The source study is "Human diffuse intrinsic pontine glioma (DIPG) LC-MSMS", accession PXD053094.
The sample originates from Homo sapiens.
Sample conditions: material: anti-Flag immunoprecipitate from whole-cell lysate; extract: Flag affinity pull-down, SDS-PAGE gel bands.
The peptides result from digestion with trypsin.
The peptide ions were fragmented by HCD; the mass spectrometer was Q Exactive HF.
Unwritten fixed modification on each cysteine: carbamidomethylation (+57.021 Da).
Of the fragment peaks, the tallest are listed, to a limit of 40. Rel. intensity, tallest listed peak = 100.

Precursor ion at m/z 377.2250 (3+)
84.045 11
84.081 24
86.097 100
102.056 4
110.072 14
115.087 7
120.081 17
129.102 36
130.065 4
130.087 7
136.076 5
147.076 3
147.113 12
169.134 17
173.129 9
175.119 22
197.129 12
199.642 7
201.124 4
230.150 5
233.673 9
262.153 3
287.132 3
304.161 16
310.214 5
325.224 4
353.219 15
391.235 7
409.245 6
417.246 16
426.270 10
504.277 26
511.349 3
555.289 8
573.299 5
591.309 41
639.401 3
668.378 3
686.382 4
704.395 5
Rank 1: TKPVLSSLER (very strong)
PTMs: none; Calculated mass: 1128.6503 Da; Bond coverage: 7 of 9; Organism: Homo sapiens
Matched peaks: y1 = 175.119, y2 = 304.161, y3 = 417.246, y4 = 504.277, y5 = 591.309, y6 = 704.395, b2 = 230.150, b4 = 426.270, y2-17 = 287.132, y5-18 = 573.299, y6-18 = 686.382, b4-17 = 409.245, internal-PV-28 = 169.134, internal-LS-28 = 173.129, internal-PV = 197.129, internal-LS = 201.124, internal-PVL = 310.214, internal-KPV = 325.224, imm E-18 = 84.045, imm K-17 = 84.081, imm L/I = 86.097, imm E = 102.056